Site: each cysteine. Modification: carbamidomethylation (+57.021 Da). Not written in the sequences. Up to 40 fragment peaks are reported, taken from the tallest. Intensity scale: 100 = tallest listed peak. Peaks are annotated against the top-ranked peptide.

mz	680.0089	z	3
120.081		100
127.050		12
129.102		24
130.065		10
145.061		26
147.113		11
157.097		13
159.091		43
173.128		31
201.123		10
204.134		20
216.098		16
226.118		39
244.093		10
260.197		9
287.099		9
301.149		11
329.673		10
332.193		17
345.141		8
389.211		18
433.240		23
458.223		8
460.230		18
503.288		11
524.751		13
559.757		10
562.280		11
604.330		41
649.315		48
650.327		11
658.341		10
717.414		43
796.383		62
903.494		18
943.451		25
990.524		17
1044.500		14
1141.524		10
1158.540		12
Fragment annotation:
- immonium F, 120.081
- a1, 129.102
- y1, 147.113
- b1, 157.097
- immonium W, 159.091
- internal-TN, 216.098
- internal-NE, 244.093
- y2, 260.197
- b5^2+, 329.673
- internal-TNE, 345.141
- internal-ITNE, 458.223
- b7^2+, 460.230
- b8^2+, 524.751
- b9-NH3^2+, 559.757
- y5, 604.330
- b5, 658.341
- y6, 717.414
- y7, 903.494
- y8, 990.524
Candidate peptides: {"[+43.0058]-LLHHNFNESWITNELK": 0.75}
Precursor neutral mass: 2037.005 Da

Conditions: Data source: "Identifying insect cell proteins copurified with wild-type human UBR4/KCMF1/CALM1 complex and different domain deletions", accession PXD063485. The sample comes from Trichoplusia ni. The sample: strain: High Five cells; material: purified recombinant human UBR4/KCMF1/CALM1 complex with copurified insect proteins; extract: HisTrap affinity and size-exclusion purification. Protein cleavage by trypsin. Fragmentation was carried out by HCD, with Orbitrap Exploris 480 as the instrument.